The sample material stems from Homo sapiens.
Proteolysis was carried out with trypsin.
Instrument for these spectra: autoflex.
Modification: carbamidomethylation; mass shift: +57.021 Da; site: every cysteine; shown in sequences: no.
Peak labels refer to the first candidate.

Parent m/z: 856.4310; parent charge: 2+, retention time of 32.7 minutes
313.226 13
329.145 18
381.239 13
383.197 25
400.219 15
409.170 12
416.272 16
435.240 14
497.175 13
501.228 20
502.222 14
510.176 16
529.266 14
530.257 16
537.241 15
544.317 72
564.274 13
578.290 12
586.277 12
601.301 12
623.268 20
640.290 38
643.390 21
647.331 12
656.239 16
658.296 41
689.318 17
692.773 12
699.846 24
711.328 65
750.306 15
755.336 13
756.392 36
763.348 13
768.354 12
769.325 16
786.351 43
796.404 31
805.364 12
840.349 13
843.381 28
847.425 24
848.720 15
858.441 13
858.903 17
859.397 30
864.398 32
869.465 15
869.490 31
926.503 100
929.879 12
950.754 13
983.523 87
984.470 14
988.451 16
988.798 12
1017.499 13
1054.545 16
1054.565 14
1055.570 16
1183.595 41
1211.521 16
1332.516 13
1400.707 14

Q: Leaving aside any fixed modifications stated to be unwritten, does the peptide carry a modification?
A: Negative.

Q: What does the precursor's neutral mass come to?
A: First m/z − 1.00728, then × 2: 1710.847 Da.

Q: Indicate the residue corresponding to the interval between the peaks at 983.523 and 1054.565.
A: The match is alanine (A): gap 71.042, residue mass 71.037.

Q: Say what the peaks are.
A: 544.317 [y4]; 643.390 [y5]; 869.490 [y7]; 926.503 [y8]; 983.523 [y9]; 1054.565 [y10]; 1183.595 [y11]; 699.846 [y13++]; 756.392 [y14++]; 529.266 [b5]; 658.296 [b6]; 786.351 [b8]; 843.381 [b9]; 647.331 [y12-H2O++]; 383.197 [b4-H2O]; 640.290 [b6-H2O]; 711.328 [b7-H2O]; 768.354 [b8-H2O]; 769.325 [b8-NH3]; 847.425 [p-H2O++]; 329.145 [internal-QEA]; 400.219 [internal-ALSQ]; 1055.570 [y10 isotope]

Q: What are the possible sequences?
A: EALSQEAGGPEVQQLR, probability 99%

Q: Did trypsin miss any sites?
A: Missed sites: 0.

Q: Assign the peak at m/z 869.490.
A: Identity of m/z 869.490: y7 - the last 7 residues (PEVQQLR), charge 1+.

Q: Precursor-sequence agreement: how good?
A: The theoretical value, m/z 856.4341, yields a relative error of -3.6 ppm.

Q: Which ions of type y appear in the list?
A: y4, y5, y7, y8, y9, y10, y11, y13 and y14.